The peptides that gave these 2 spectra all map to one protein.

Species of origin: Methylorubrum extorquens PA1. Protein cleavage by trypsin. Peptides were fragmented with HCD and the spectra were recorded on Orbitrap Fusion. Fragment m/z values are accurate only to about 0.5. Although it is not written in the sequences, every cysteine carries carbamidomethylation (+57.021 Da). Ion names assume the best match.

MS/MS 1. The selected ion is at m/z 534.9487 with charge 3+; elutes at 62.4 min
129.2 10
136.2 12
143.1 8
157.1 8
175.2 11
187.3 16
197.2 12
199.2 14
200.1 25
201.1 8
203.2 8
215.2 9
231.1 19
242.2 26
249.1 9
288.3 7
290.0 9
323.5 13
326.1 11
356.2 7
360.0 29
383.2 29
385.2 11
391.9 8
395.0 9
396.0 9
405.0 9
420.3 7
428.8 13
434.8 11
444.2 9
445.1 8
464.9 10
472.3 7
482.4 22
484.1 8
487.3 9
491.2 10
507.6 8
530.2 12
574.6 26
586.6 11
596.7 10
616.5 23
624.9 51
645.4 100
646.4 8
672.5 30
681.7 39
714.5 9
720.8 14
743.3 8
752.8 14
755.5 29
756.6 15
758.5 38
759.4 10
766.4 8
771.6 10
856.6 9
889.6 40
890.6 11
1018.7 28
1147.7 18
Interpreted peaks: y_1 +R at 175.2, y_4 +VAH at 482.4, y_5 +Y at 645.4, y_6 +I at 758.5, y_7 +M at 889.6, y_8 +E at 1018.7, y_9 +E at 1147.7, y_9(2+) at 574.6, y_10(2+) +T at 624.9, y_11(2+) +I at 681.7, y_13(2+) +GI at 766.4, b_2 +AG at 129.2, b_3 +I at 242.2, Imm-Y at 136.2, y_6 13C at 759.4, y_7 13C at 890.6
ID: AGIITEEMIYVAHR (0.99)

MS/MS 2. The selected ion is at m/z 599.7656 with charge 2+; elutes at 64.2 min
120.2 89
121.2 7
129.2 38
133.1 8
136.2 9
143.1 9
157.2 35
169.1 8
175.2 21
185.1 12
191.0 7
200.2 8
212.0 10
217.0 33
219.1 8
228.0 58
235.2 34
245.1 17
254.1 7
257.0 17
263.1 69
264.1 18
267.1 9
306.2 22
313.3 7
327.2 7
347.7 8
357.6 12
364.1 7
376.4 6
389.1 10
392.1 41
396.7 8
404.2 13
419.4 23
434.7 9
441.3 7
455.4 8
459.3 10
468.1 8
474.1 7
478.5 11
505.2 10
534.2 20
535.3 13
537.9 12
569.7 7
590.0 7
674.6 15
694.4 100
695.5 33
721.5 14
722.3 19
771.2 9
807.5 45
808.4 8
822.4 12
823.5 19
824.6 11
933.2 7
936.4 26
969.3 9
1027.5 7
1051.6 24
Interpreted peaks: y_1 +R at 175.2, y_2 +M at 306.2, y_3 +I at 419.4, y_4 +D at 534.2, y_5 +C at 694.4, y_5(2+) at 347.7, y_6 +I at 807.5, y_6(2+) at 404.2, y_7 +E at 936.4, y_8 +D at 1051.6, b_2 +FD at 263.1, b_3 +E at 392.1, b_4 +I at 505.2, y_1-H2O at 157.2, b_2-H2O at 245.1, a_2 at 235.2, a_3 at 364.1, y_5 13C at 695.5, y_6 13C at 808.4
ID: FDEICDIMR (0.99)

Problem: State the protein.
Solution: Phosphomethylpyrimidine synthase (thiC, A0AAX3WLL3).

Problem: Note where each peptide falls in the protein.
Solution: AGIITEEMIYVAHR (139-152), FDEICDIMR (360-368).

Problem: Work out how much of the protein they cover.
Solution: 23 of 630 residues, which is 4%.